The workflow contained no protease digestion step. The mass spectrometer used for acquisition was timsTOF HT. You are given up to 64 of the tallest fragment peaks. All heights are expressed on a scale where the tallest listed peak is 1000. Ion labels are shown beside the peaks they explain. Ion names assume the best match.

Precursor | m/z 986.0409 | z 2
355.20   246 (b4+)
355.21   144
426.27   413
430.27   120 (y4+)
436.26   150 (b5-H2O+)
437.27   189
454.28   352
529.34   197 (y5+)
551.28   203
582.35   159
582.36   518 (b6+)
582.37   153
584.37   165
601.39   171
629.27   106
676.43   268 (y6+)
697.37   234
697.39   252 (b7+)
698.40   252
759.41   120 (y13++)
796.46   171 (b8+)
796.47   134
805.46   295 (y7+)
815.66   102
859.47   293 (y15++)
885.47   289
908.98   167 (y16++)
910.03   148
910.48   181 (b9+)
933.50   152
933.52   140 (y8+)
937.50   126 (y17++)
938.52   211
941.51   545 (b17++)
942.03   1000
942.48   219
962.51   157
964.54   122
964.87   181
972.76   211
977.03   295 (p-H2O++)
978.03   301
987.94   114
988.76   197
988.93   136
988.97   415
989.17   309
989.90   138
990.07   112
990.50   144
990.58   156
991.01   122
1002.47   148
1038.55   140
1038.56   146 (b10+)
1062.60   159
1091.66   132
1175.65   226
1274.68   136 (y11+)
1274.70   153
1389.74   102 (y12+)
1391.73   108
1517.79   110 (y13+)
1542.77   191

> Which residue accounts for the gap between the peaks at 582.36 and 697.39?
Observed difference: 115.03. Matching residue: aspartate (D). Residue mass: 115.03.

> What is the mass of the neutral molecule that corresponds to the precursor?
With 1.00728 as the proton mass, (m/z − 1.00728) × 2 = 1970.067 Da.

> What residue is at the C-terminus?
A = alanine.

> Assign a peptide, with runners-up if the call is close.
PGVTVKDVNQQEFVRALA
Confidence: 99%

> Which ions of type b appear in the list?
b4, b6, b7, b8, b9, b10 and b17.